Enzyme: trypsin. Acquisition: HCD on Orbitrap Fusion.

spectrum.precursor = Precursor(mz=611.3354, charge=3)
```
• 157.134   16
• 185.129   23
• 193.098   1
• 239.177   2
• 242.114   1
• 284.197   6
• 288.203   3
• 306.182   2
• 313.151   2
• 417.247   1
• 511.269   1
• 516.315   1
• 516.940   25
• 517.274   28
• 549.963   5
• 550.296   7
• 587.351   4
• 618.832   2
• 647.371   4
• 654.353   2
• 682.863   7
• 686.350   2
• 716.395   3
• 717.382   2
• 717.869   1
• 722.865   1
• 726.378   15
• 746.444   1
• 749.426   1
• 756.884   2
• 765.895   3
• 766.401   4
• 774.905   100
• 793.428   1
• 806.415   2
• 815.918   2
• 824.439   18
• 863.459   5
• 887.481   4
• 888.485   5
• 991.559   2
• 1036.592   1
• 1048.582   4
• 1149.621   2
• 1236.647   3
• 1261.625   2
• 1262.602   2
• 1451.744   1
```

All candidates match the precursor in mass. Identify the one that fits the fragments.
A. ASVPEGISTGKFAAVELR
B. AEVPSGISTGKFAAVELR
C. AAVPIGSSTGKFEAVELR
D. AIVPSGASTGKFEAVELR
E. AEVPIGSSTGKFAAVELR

The answer is AIVPSGASTGKFEAVELR, option D. Ion matches (b and y): 5 for A, 5 for B, 11 for C, 18 for D and 5 for E.

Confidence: near certain, 99%
What each peak is: 157.134 = a2, 185.129 = b2, 242.114 = internal PSG, 284.197 = b3, 288.203 = y2, 313.151 = internal PSGA, 417.247 = y3, 516.315 = y4, 516.940 = y15+++, 517.274 = y15+++ iso1, 549.963 = y16+++, 550.296 = b12-NH3++, 587.351 = y5, 618.832 = y11++, 654.353 = y12++, 682.863 = y13++, 716.395 = y6, 717.869 = y14-NH3++, 726.378 = y14++, 765.895 = y15-H2O++, 766.401 = y15-H2O++ iso1, 774.905 = y15++, 824.439 = y16++, 863.459 = y7, 991.559 = y8, 1048.582 = y9, 1149.621 = y10, 1451.744 = y14